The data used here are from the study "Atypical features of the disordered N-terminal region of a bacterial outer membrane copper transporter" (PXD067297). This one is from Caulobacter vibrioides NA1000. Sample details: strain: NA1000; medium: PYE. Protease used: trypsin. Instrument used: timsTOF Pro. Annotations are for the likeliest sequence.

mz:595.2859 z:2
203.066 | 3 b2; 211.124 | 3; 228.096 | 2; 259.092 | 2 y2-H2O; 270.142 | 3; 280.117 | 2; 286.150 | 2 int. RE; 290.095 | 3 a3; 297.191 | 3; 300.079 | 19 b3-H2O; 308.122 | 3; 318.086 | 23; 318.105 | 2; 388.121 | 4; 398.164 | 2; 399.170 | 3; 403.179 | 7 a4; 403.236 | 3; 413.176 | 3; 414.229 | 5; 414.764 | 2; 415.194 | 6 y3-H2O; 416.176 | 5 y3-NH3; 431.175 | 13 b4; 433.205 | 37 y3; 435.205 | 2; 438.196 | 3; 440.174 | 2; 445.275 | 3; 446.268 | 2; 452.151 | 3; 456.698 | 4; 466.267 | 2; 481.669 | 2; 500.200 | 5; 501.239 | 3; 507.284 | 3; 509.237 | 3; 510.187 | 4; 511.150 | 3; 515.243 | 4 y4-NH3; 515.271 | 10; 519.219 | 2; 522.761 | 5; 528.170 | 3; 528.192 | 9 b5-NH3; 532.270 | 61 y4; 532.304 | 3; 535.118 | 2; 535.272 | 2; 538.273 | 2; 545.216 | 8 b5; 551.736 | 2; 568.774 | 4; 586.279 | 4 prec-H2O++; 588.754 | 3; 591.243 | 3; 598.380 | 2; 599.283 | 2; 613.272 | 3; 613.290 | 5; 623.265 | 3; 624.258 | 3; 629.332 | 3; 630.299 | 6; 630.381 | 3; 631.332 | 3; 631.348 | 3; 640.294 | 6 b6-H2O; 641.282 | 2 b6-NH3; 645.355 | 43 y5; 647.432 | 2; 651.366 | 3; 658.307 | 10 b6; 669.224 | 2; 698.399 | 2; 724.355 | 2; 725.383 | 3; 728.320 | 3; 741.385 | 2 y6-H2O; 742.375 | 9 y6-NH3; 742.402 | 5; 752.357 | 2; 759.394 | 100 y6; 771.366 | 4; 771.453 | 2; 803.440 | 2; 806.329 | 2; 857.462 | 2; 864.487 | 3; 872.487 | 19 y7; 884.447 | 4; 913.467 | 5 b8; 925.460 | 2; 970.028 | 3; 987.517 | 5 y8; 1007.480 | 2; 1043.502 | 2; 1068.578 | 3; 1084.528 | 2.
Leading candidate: DSDLNLVREE, 99%
Modified residues: none
Calculated monoisotopic mass: 1188.5622 Da
Mass error: -4.2 ppm
Matched intensity: 62%
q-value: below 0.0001
From protein: Thiol:disulfide interchange protein tlpA (CCNA_02293, A0A0H3CAB2)
Location: 135-144
Measured neutral mass: 1188.557 Da